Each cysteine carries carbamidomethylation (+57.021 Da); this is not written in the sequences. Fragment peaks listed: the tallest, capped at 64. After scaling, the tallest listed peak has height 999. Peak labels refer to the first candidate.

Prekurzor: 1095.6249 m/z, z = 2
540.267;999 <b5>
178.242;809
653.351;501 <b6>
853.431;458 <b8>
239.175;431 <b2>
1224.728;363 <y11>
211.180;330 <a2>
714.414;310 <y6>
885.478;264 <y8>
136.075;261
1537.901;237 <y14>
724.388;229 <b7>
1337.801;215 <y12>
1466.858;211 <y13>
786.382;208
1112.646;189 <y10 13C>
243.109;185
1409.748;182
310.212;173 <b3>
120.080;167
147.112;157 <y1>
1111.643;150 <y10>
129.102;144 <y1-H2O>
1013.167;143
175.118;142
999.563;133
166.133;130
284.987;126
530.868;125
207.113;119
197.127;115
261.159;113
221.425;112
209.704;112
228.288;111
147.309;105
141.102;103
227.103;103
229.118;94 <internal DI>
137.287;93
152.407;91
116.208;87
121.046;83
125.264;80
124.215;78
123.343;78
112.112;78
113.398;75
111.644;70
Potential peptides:
#1 [+26.0157]-VLADDIAELILIGNPDNIKK 0.90
Calculated monoisotopic mass: 2189.2307 Da | Error: +2.1 ppm | Matched intensity: 55% | Bond coverage: 11 of 19 | Species: Prevotella intermedia | Order not fixed by the main ion series: V1-L2, G13-N14, P15-K19

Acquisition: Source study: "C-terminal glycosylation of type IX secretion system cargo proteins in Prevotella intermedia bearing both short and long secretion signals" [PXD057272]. Organism(s): Prevotella intermedia ATCC 25611 = DSM 20706. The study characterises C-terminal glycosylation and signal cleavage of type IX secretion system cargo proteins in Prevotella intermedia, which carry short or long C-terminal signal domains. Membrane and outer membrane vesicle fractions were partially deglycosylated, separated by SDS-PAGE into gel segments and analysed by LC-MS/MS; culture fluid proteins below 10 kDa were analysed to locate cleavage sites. Experimental condition: strain: ATCC 25611; medium: brain-heart infusion and tryptic soy broth with hemin, vitamin K and cysteine; time: 24 h growth. The enzyme used for digestion was trypsin. Acquisition was done on Orbitrap Fusion Lumos.